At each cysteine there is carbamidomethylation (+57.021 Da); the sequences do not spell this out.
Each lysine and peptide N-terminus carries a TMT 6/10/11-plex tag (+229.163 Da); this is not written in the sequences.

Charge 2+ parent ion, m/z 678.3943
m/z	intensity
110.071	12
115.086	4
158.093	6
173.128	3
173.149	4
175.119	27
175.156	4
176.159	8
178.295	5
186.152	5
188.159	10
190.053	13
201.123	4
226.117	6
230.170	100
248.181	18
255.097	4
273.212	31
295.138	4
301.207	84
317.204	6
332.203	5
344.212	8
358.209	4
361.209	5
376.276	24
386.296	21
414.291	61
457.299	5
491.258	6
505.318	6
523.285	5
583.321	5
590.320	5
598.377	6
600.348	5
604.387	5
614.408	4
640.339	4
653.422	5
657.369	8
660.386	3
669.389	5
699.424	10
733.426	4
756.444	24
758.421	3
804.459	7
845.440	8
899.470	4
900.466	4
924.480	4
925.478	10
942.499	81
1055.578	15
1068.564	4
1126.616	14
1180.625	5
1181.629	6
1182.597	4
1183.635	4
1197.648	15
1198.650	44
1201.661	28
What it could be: {"ALPSTGPQSLR": 0.99}
Modifications: only the fixed ones
Molecular formula: C56[13C]4H103N16[15N]O18
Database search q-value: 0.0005
Precursor neutral mass: 1354.774 Da
Order not shown by the fragments: P7-L10
Assigned peaks: y1-NH3 at 158.093, int(SL-CO) at 173.128, y1 at 175.119, int(SL) at 201.123, int(PQ) at 226.117, tag ion at 230.170, a1 at 273.212, b1 at 301.207, y3-NH3 at 358.209, a2 at 386.296, b2 at 414.291, y5-NH3 at 583.321, b4 at 598.377, y5 at 600.348, y6-NH3 at 640.339, y6 at 657.369, p-H2O++ at 669.389, b5 at 699.424, b6 at 756.444, y7 at 758.421, y8 at 845.440, y9-H2O at 924.480, y9-NH3 at 925.478, y9 at 942.499, y10 at 1055.578

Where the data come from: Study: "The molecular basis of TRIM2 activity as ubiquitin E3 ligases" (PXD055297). The study covers Homo sapiens and Mus musculus. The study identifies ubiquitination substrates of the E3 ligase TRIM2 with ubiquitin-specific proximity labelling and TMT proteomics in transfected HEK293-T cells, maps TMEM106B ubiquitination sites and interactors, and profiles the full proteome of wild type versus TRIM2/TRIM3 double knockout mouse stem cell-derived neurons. The sample: method: TMT isobaric labelling, high pH reversed-phase fractionation, nanoLC-MS/MS DDA; fraction: fraction 10. Enzyme: trypsin. Frag. method: HCD.